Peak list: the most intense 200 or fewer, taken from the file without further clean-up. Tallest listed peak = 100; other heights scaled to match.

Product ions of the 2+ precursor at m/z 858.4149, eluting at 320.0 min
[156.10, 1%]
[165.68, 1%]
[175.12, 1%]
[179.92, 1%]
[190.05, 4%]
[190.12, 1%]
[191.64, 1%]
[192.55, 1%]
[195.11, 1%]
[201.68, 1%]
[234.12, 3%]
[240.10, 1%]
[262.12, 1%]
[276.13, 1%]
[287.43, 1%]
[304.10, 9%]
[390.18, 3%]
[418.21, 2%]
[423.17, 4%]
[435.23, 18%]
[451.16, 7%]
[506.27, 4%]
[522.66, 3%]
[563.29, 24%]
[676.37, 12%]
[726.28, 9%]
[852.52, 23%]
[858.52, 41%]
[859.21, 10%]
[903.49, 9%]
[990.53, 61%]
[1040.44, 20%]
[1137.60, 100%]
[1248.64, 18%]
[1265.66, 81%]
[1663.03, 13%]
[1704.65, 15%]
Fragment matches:
175.12	y1+ +R
435.23	y3+ +PY
506.27	y4+ +A
563.29	y5+ +G
676.37	y6+ +L
903.49	y8+ +NL
990.53	y9+ +S
1137.60	y10+ +F
1265.66	y11+ +Q
190.05	b1+ +[Acetyl]-M[Oxidation]
304.10	b2+ +N
451.16	b3+ +F
726.28	b5+ +QF
1040.44	b8+ +SNL
418.21	y3-NH3+
1248.64	y11-NH3+
240.10	b2-CH4SO+
423.17	a3+
234.12	internal NF-CO
262.12	internal NF
276.13	internal FQ
390.18	internal NFQ
Possible sequences: {"[Acetyl]-M[Oxidation]NFQFSNLLGAPYR": 0.99}
Molecular formula: C78H114N20O22S | Matched intensity: 78% | Backbone bonds with an ion: 11 of 13 | Source protein: Small-subunit processome Utp12 domain-containing protein (LOC112285031, A9SK61) | Protein's organism: Physcomitrium patens | Observed mass: 1714.815 Da | Order taken from the database: N7-L8, P12-Y13

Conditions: Material from Physcomitrium patens was analysed. Digestion was done with trypsin. Instrument of acquisition: LTQ Orbitrap Velos.